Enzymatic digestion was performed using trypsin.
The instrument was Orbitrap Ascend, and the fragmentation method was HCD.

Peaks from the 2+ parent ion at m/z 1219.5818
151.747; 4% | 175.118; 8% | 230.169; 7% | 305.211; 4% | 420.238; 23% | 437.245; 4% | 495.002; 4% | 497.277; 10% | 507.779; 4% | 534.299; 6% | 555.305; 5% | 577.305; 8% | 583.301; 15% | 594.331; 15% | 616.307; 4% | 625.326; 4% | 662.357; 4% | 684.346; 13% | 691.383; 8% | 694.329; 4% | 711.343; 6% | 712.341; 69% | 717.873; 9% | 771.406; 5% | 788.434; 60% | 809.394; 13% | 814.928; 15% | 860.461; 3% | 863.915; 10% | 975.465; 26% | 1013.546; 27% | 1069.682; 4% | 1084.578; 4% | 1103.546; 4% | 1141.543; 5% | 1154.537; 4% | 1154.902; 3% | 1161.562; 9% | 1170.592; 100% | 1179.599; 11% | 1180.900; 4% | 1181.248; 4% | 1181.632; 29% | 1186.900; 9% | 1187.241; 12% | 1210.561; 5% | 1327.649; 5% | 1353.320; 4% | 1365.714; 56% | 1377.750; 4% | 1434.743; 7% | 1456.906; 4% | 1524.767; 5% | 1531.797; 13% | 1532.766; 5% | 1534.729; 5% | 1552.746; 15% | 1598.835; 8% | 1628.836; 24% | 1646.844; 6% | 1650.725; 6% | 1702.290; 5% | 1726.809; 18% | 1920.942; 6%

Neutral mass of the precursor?
Result 2437.149 Da; calc: (m/z − 1.00728) × 2.

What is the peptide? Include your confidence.
1. [+304.2071]-DYEPPS[+79.9663]PSPAPGAPPPPPQR (confidence 99%)

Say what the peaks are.
ion	m/z
y1	175.118
y4	497.277
y5	594.331
y6	691.383
y7	788.434
y10	1013.546
y11	1084.578
y12	1181.632
y14	1365.714
y17	1726.809
y17^2	863.915
b1	420.238
b2	583.301
b3	712.341
b4	809.394
b13	1650.725
y5-NH3	577.305
y7-NH3	771.406
y15-H3PO4	1434.743
y15-H3PO4^2	717.873
y16-H3PO4	1531.797
y17-H3PO4	1628.836
y17-H3PO4^2	814.928
y19-H3PO4	1920.942
b3-H2O	694.329
b6-H3PO4	975.465
b10-H3PO4	1327.649
b13-H3PO4	1552.746
a2	555.305
a3	684.346
precursor-H3PO4^2	1170.592
tag ion	305.211